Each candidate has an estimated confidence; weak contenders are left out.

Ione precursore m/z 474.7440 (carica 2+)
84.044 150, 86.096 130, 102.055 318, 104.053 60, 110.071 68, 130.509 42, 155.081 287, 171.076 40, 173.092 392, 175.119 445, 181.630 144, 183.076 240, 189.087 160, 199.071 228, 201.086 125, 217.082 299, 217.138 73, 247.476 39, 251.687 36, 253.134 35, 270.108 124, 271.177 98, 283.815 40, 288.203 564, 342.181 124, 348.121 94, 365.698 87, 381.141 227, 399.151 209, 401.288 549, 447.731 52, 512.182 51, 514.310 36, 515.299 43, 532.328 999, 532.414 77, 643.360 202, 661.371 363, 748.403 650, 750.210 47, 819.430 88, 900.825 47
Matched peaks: 175.119 y1 +R, 288.203 y2 +L, 401.288 y3 +I, 532.328 y4 +M, 661.371 y5 +E, 748.403 y6 +S, 201.086 b2 +EA, 271.177 y2-NH3, 515.299 y4-NH3, 643.360 y5-H2O, 365.698 y6-H2O^2+, 183.076 b2-H2O, 270.108 b3-H2O, 399.151 b4-H2O, 102.055 a1, 173.092 a2, 189.087 int. SE-CO, 199.071 int. SE-H2O, 217.082 int. SE, 348.121 int. SEM, 84.044 immonium E-H2O, 86.096 immonium L/I, 104.053 immonium M
Candidate: EASEMILR (high)
Modifications: none
Calculated monoisotopic mass: 947.4746 Da
Error: -1.2 ppm
Intensity explained: 81%
Cleavages seen: 6 of 7
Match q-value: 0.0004
Protein: T-complex protein 1 subunit beta (CCT2, Q940P8)
Observed mass: 947.473 Da
Specificity: one end was not made by the enzyme

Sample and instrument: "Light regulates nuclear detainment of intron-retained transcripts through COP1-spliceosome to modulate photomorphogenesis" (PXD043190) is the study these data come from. This one is from Arabidopsis thaliana. Cleavage enzyme: trypsin. These are HCD spectra acquired on Orbitrap Fusion.